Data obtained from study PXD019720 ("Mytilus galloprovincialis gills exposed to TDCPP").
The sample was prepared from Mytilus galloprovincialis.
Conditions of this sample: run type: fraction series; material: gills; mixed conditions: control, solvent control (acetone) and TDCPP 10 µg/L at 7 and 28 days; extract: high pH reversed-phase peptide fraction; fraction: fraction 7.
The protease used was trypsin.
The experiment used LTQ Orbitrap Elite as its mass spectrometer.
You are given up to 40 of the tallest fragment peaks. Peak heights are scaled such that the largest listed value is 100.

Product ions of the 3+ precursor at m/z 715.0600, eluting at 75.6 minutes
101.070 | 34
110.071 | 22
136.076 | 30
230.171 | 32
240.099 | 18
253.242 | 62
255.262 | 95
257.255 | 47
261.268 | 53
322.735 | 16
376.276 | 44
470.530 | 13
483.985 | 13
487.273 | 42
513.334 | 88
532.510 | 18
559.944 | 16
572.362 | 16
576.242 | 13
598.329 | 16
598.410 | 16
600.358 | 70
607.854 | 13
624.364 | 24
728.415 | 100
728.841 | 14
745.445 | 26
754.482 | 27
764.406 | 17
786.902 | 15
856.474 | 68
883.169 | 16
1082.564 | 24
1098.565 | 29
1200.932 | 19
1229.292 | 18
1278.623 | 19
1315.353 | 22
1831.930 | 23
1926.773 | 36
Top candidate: [+229.1629]-EQLQQQNYQLQHK[+229.1629]
Posterior probability: 0.99
Alternative assignments: n/a
PTMs: a TMT 6/10/11-plex tag on the N-terminus and a TMT 6/10/11-plex tag on K13 | Elemental formula: C88[13C]8H153N25[15N]2O28 | Calculated monoisotopic mass: 2142.1587 Da | Mass error: -0.3 ppm | Matched intensity: 49% | Source protein: CCDC113/CCDC96 coiled-coil domain-containing protein (MGAL_10B014763, A0A8B6D3W8) | Location: 260-272 | Species: Mytilus galloprovincialis | Measured neutral mass: 2142.158 Da
Fragment matches: b(4)+ (728.415), y(2)+ (513.334), b(3)+ (600.358), b(5)+ (856.474), y(1)+ (376.276), b(2)+ (487.273), imm. Q (101.070), tag ion (230.171), imm. Y (136.076), b(7)+ (1098.565), y(4)+ (754.482), y(3)-NH3+ (624.364), imm. H (110.071), a(3)+ (572.362)